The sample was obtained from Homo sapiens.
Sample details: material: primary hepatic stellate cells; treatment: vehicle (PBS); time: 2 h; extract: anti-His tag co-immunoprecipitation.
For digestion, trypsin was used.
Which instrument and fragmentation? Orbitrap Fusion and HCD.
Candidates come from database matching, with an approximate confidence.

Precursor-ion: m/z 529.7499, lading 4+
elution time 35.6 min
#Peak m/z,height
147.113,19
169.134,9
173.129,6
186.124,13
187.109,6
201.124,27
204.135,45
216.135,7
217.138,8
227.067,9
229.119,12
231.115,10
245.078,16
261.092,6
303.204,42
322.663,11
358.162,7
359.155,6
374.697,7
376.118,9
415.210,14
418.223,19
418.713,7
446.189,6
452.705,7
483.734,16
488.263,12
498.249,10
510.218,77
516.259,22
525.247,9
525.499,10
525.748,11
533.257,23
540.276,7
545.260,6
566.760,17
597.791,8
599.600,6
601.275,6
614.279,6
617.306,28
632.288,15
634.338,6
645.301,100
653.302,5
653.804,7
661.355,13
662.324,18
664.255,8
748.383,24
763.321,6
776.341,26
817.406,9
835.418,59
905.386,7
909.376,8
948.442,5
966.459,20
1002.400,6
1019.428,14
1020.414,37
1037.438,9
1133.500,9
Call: QFRTEMEDLMSSKDDVGK [firm, 99%]
Mods: none
Monoisotopic mass: 2114.9613 Da
Precursor error: +4.4 ppm
Bond coverage: 11 of 17
Observed mass: 2114.970 Da
Identified fragments:
y(1) 147.113
y(2)-H2O 186.124
y(2)-NH3 187.109
internal-DL-CO 201.124
y(2) 204.135
internal-SK 216.135
internal-ED-H2O 227.067
internal-DL 229.119
internal-ED 245.078
internal-EM 261.092
y(3) 303.204
b(5)-H2O++ 322.663
internal-EDL 358.162
internal-KDD 359.155
y(7)++ 374.697
internal-MED 376.118
b(3)-NH3 415.210
internal-SKDD 446.189
b(7)-H2O++ 452.705
y(9)++ 483.734
b(8)-H2O++ 510.218
b(4)-NH3 516.259
prec-H2O++++ 525.247
prec-NH3++++ 525.499
prec-NH3++++ isotope 525.748
y(5) 533.257
y(10)++ 540.276
b(9)-H2O++ 566.760
y(11)++ 597.791
b(10)-H2O++ 632.288
b(5)-NH3 645.301
y(12)-H2O++ 653.302
y(12)-NH3++ 653.804
y(6) 661.355
b(5) 662.324
y(7) 748.383
b(6)-NH3 776.341
y(8)-H2O 817.406
y(8) 835.418
b(7)-NH3 905.386
y(9)-H2O 948.442
y(9) 966.459
b(8)-H2O 1019.428
b(8)-NH3 1020.414
b(8) 1037.438
b(9)-NH3 1133.500